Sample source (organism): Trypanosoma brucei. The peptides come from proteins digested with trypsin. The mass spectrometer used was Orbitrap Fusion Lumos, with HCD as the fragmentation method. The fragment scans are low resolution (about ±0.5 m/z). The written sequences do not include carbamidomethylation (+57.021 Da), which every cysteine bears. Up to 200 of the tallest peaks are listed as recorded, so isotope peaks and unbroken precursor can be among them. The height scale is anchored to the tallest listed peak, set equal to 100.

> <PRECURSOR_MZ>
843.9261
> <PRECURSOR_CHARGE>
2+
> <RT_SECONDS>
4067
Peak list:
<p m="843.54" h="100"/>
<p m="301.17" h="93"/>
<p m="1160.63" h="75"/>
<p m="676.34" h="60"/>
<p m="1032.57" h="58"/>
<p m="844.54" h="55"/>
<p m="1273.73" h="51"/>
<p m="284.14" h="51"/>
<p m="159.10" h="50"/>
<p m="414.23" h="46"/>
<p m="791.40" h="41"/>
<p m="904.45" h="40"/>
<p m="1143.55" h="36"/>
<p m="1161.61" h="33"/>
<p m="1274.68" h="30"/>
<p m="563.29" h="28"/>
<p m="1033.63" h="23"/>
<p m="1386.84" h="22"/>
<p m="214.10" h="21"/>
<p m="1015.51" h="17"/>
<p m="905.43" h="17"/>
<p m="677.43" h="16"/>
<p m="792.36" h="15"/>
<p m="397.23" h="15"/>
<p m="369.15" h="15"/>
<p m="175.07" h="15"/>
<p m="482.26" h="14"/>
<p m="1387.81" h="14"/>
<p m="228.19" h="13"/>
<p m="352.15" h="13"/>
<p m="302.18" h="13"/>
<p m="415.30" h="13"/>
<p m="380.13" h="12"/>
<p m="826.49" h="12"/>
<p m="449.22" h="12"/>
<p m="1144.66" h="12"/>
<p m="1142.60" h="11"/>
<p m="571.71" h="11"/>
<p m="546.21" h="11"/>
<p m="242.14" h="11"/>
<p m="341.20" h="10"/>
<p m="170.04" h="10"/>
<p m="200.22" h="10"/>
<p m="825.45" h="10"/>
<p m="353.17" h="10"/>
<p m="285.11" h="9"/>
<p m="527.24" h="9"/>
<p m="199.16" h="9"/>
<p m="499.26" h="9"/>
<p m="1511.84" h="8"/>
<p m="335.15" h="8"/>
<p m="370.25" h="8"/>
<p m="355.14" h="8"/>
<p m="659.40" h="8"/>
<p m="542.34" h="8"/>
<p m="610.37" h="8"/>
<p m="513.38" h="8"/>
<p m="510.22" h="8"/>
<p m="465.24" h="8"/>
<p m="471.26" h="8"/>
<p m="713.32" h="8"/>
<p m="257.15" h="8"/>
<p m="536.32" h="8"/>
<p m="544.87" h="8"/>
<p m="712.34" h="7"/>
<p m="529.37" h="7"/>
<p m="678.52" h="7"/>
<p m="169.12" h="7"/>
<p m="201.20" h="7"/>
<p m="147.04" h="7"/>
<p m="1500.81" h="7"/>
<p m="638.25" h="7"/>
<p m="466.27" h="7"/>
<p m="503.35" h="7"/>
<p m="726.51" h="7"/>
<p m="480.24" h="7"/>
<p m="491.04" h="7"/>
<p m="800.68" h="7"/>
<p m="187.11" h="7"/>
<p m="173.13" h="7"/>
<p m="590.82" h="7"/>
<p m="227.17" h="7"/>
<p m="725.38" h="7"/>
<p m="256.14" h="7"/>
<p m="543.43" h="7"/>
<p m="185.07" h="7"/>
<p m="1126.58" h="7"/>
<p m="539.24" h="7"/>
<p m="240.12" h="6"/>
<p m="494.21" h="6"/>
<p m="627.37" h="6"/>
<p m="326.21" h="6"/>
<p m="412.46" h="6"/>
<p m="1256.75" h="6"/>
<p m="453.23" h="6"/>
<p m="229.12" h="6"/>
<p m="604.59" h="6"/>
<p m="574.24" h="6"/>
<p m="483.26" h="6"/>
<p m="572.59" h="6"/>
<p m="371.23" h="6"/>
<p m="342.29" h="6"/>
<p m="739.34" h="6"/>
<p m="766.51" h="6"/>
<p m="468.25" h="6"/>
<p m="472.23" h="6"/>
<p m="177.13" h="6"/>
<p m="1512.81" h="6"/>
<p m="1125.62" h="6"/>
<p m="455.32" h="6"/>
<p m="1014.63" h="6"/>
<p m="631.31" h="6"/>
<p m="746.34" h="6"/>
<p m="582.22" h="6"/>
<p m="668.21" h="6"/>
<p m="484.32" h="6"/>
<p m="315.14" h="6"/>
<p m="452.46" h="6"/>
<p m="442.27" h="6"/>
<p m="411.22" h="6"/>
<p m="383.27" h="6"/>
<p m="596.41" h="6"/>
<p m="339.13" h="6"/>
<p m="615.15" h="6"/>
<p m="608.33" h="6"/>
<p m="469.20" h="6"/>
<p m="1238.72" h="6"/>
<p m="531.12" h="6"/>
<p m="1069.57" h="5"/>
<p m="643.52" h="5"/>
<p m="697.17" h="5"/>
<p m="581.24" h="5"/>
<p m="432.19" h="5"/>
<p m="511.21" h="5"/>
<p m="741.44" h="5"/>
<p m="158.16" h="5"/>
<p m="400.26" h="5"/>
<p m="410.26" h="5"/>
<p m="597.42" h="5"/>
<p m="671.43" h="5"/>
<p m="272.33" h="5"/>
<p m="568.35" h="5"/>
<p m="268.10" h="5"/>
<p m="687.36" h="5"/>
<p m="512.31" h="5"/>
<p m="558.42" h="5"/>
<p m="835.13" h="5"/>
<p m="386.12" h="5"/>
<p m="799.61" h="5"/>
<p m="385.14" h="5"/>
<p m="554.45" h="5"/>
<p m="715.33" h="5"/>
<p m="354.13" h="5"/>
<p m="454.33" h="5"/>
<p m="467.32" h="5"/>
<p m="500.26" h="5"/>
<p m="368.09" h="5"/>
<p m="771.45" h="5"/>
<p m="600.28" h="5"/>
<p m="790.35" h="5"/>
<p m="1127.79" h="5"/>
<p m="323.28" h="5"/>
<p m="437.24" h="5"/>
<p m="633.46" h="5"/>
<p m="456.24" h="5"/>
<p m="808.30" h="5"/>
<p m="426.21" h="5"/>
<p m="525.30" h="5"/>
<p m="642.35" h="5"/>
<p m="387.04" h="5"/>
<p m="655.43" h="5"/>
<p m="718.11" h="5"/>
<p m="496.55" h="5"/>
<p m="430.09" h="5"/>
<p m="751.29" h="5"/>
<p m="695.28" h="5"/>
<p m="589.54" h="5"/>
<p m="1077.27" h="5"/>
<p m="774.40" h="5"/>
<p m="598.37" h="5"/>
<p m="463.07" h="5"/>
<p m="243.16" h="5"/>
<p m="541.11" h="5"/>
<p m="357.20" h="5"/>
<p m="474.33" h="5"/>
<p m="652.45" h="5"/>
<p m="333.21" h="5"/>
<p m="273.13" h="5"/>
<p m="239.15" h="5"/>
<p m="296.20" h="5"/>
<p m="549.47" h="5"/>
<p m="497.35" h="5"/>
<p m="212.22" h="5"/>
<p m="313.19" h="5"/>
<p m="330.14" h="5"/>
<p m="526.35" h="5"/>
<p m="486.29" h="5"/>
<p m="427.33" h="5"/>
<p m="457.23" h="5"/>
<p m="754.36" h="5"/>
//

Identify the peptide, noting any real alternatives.
1. WNLLQQLDLNNCR [0.99]

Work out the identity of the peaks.
301.17 = b2; 1160.63 = y9; 676.34 = y5; 1032.57 = y8; 1273.73 = y10; 284.14 = b2-NH3; 414.23 = b3; 791.40 = y6; 904.45 = y7; 1143.55 = y9-NH3; 1161.61 = y9 isotope; 1274.68 = y10 isotope; 563.29 = y4; 1033.63 = y8 isotope; 1386.84 = y11; 1015.51 = y8-NH3; 905.43 = y7 isotope; 677.43 = y5 isotope; 792.36 = y6 isotope; 397.23 = b3-NH3; 175.07 = y1; 1387.81 = y11 isotope; 415.30 = b3 isotope; 449.22 = y3; 1144.66 = y9-NH3 isotope; 1142.60 = y9-H2O; 546.21 = y4-NH3; 527.24 = b4; 499.26 = a4; 335.15 = y2; 659.40 = y5-NH3; 1500.81 = y12; 627.37 = a5; 766.51 = b6-NH3; 1238.72 = b10; 432.19 = y3-NH3; 158.16 = y1-NH3; 655.43 = b5; 774.40 = y6-NH3